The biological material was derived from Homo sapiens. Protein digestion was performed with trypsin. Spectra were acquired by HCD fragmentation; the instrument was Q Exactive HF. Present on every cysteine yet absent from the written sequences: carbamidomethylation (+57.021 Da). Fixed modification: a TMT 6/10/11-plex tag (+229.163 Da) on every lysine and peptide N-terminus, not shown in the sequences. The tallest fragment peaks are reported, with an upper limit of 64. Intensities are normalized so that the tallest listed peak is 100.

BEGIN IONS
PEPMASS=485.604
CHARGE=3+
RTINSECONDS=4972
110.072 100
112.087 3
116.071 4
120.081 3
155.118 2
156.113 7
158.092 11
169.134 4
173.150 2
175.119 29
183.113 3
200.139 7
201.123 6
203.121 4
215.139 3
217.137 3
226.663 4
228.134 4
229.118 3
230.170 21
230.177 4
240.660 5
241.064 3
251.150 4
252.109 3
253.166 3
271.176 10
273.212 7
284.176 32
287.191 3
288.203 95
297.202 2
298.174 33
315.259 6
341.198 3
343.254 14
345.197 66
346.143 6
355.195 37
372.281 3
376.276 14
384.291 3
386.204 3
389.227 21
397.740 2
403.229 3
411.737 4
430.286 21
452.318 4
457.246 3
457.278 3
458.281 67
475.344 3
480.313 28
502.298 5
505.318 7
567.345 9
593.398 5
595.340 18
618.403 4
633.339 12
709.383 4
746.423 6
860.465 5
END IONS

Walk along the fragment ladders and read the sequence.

The 3+ precursor at m/z 485.604 corresponds to a neutral mass of 1453.790 Da.

Series: y; read from: C-terminus; start: water plus a proton (19.018):
y1 175.119: +156.101 = R
y2 288.203: +113.084 = L/I
y3 403.229: +115.026 = D
y4 502.298: +99.069 = V
y5 633.339: +131.041 = M
y6 746.423: +113.084 = L/I
y7 860.465: +114.042 = N
Last y ion to MH+: 594.33 = an unread stretch

b ions: N-terminus first, starting mass one proton (1.007):
b1 345.197: +344.190 = D with the terminal +229.16
b2 458.281: +113.084 = L/I
b3 595.340: +137.059 = H
b4 709.383: +114.043 = N

The matching sequence is DLHNLMVDLR, which has a calculated mass of 1453.791 Da. The steps do not tell L from I, so the letters chosen there are not shown by the ladders.

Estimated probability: 99%
Interpreted peaks: {"110.072": "Imm-H", "112.087": "Imm-R-NH3", "158.092": "y1-NH3", "175.119": "y1", "200.139": "int. NL-CO", "201.123": "int. DL-CO", "228.134": "int. NL", "229.118": "int. DL", "230.170": "intact tag", "251.150": "int. LH", "252.109": "int. HN", "271.176": "y2-NH3", "288.203": "y2", "298.174": "b3^2+", "345.197": "b1", "346.143": "int. MVD", "355.195": "b4^2+", "386.204": "y3-NH3", "403.229": "y3", "411.737": "b5^2+", "430.286": "a2", "458.281": "b2", "502.298": "y4", "567.345": "a3", "595.340": "b3", "633.339": "y5", "709.383": "b4", "746.423": "y6", "860.465": "y7"}